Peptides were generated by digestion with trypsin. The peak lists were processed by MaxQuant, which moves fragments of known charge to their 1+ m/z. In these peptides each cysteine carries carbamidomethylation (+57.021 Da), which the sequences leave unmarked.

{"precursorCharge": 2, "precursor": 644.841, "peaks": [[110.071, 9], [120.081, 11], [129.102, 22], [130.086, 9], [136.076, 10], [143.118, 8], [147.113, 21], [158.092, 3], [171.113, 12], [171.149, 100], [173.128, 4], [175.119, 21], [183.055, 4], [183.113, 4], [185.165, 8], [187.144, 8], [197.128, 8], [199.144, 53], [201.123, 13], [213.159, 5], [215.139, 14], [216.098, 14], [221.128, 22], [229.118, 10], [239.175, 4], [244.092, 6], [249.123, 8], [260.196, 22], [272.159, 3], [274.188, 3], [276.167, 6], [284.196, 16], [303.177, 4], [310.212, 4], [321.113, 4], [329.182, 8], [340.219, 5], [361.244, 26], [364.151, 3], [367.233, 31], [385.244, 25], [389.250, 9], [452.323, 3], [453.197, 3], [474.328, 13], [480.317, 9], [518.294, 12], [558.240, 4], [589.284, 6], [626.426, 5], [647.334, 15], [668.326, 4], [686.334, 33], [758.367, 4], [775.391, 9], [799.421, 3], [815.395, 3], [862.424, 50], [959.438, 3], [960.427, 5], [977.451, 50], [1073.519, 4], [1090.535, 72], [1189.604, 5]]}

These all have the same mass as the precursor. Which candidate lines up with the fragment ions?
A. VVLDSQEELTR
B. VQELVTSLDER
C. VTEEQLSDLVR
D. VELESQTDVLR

Result: A, VVLDSQEELTR. Matches (b and y ions) = 11 for A, 2 for B, 4 for C and 4 for D.

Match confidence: 0.99
Peak identities: 171.149 (a2); 1090.535 (y9); 199.144 (b2); 977.451 (y8); 862.424 (y7); 175.119 (y1); 647.334 (y5); 216.098 (SQ internal); 215.139 (LT internal); 201.123 (LD-CO internal); 518.294 (y4); 229.118 (LD internal); 775.391 (y6); 389.250 (y3); 185.165 (VL-CO internal); 187.144 (LT-CO internal); 197.128 (LT-H2O internal); 276.167 (y2); 1189.604 (y10); 960.427 (y8-NH3); 213.159 (VL internal); 758.367 (y6-NH3); 1073.519 (y9-NH3); 959.438 (y8-H2O); 158.092 (y1-NH3)